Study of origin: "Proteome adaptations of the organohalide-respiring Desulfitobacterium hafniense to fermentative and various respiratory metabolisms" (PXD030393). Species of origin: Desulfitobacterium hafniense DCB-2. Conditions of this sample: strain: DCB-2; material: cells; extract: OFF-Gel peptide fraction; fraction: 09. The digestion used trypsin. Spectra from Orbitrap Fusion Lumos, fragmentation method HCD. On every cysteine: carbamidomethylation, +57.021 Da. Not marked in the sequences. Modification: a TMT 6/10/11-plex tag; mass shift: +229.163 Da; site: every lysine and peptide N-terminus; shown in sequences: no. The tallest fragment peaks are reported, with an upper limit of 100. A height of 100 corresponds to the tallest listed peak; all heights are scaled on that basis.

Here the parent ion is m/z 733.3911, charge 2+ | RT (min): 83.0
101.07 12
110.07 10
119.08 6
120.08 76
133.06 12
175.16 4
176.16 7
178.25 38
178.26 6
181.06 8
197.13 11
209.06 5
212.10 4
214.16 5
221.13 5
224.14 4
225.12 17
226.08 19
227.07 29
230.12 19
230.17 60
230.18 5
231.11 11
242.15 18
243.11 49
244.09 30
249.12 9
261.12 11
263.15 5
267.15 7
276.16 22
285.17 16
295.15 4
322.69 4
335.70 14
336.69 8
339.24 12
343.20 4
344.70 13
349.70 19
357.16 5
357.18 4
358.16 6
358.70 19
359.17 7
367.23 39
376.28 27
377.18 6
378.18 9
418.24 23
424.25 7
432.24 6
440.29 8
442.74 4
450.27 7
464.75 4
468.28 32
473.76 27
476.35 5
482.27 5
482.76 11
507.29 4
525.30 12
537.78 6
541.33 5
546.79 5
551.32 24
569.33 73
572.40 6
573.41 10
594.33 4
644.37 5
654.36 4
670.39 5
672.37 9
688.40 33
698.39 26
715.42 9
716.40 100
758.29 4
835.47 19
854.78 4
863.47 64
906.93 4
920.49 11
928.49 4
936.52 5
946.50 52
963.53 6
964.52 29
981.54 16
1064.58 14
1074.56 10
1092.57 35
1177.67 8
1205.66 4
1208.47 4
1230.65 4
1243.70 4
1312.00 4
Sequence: HTTFFTQLQN (confidence 99%)
Mods: only the fixed ones
Mass error: +7.7 ppm
Matched intensity: 67%
Protein match: Phosphoribosylformylglycinamidine synthase (Dhaf_1471, B8FNZ8)
Neutral mass: 1464.768 Da
Specificity: one end was not made by the enzyme
Stretches of unproven order: none
Ions assigned: 133.06 is y1, 261.12 is y2, 367.23 is b1, 468.28 is b2, 569.33 is b3, 716.40 is b4, 863.47 is b5, 432.24 is b5^2, 964.52 is b6, 482.76 is b6^2, 1092.57 is b7, 546.79 is b7^2, 1205.66 is b8, 243.11 is y2-18, 244.09 is y2-17, 357.18 is y3-17, 450.27 is b2-18, 551.32 is b3-18, 698.39 is b4-18, 946.50 is b6-18, 473.76 is b6-18^2, 1074.56 is b7-18, 537.78 is b7-18^2, 594.33 is b8-18^2, 339.24 is a1, 440.29 is a2, 541.33 is a3, 688.40 is a4, 835.47 is a5, 936.52 is a6, 1064.58 is a7, 1177.67 is a8, 212.10 is int(TQ-18), 214.16 is int(QL-28), 221.13 is int(TF-28), 230.12 is int(TQ), 231.11 is int(TF-18), 242.15 is int(QL), 249.12 is int(TF), 267.15 is int(FF-28), 295.15 is int(FF), 343.20 is int(TQL), 359.17 is int(FTQ-18), 377.18 is int(FTQ), 101.07 is immonium Q, 110.07 is immonium H, 120.08 is immonium F, 230.17 is cleaved tag